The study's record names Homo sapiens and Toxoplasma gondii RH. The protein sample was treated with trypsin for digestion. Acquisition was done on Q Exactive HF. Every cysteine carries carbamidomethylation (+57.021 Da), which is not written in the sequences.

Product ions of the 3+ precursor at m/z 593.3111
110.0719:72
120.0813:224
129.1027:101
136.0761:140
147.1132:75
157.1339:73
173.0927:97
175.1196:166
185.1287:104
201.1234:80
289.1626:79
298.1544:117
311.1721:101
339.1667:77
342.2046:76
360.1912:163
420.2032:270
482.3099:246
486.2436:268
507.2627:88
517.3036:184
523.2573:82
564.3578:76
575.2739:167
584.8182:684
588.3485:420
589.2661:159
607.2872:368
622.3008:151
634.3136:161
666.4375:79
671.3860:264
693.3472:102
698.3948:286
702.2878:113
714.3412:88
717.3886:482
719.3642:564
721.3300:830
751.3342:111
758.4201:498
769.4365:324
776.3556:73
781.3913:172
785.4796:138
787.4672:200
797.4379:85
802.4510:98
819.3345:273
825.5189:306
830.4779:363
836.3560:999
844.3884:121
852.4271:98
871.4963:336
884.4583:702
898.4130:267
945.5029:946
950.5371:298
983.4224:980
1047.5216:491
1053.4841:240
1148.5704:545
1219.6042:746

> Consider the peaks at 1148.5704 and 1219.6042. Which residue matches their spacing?
Spacing 71.0338 -> alanine (A), residue mass 71.0371.

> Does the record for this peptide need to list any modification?
Negative.

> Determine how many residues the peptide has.
17 amino acid residues.

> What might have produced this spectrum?
LATSSVATYDAIVSHSR 0.99

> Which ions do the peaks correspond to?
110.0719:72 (immonium H)
120.0813:224 (n/a)
129.1027:101 (n/a)
136.0761:140 (immonium Y)
147.1132:75 (n/a)
157.1339:73 (a2)
173.0927:97 (n/a)
175.1196:166 (y1)
185.1287:104 (b2)
201.1234:80 (n/a)
289.1626:79 (n/a)
298.1544:117 (n/a)
311.1721:101 (n/a)
339.1667:77 (n/a)
342.2046:76 (n/a)
360.1912:163 (n/a)
420.2032:270 (n/a)
482.3099:246 (n/a)
486.2436:268 (y4)
507.2627:88 (n/a)
517.3036:184 (n/a)
523.2573:82 (n/a)
564.3578:76 (n/a)
575.2739:167 (n/a)
584.8182:684 (n/a)
588.3485:420 (n/a)
589.2661:159 (n/a)
607.2872:368 (n/a)
622.3008:151 (n/a)
634.3136:161 (n/a)
666.4375:79 (n/a)
671.3860:264 (n/a)
693.3472:102 (n/a)
698.3948:286 (y6)
702.2878:113 (n/a)
714.3412:88 (n/a)
717.3886:482 (n/a)
719.3642:564 (n/a)
721.3300:830 (n/a)
751.3342:111 (n/a)
758.4201:498 (n/a)
769.4365:324 (y7)
776.3556:73 (n/a)
781.3913:172 (n/a)
785.4796:138 (n/a)
787.4672:200 (n/a)
797.4379:85 (n/a)
802.4510:98 (n/a)
819.3345:273 (n/a)
825.5189:306 (n/a)
830.4779:363 (n/a)
836.3560:999 (n/a)
844.3884:121 (n/a)
852.4271:98 (n/a)
871.4963:336 (n/a)
884.4583:702 (y8)
898.4130:267 (n/a)
945.5029:946 (n/a)
950.5371:298 (n/a)
983.4224:980 (n/a)
1047.5216:491 (y9)
1053.4841:240 (n/a)
1148.5704:545 (y10)
1219.6042:746 (y11)